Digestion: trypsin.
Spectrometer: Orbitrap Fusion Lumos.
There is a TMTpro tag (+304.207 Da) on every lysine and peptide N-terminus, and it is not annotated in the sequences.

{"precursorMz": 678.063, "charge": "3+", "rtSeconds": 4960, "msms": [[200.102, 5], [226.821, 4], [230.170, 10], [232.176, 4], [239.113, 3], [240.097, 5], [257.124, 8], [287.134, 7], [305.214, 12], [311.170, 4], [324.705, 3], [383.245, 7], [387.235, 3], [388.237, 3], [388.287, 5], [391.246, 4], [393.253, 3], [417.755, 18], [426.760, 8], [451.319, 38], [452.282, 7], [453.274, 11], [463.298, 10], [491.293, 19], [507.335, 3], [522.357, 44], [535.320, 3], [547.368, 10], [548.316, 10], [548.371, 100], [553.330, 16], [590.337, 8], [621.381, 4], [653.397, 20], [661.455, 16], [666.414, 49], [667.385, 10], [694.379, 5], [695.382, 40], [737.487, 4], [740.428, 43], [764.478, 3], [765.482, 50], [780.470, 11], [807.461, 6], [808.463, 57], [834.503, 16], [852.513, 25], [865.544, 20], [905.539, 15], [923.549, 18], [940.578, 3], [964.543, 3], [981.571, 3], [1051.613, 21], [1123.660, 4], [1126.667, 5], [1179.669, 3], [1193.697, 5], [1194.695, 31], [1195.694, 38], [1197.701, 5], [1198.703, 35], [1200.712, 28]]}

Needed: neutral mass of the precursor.
2031.167 Da; that is (m/z − 1.00728) times 3.

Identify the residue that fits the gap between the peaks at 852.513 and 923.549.
A difference of 71.036 is observed; it matches alanine (A), residue mass 71.037.

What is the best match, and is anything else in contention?
FTLVSAQQLSMAK [firm]

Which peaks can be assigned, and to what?
451.319: y1
522.357: y2
653.397: y3
740.428: y4
981.571: y6
491.293: y6^2+
452.282: b1
553.330: b2
666.414: b3
765.482: b4
852.513: b5
923.549: b6
1051.613: b7
1179.669: b8
964.543: y6-17
535.320: b2-18
834.503: b5-18
905.539: b6-18
737.487: a4
287.134: SAQ internal
305.214: whole tag

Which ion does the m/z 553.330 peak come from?
m/z 553.330 is identified as b2, representing the first 2 residues (FT), charge 1+.

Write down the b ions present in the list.
b1, b2, b3, b4, b5, b6, b7 and b8.

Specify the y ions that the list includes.
y1, y2, y3, y4 and y6.

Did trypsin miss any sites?
Zero missed sites.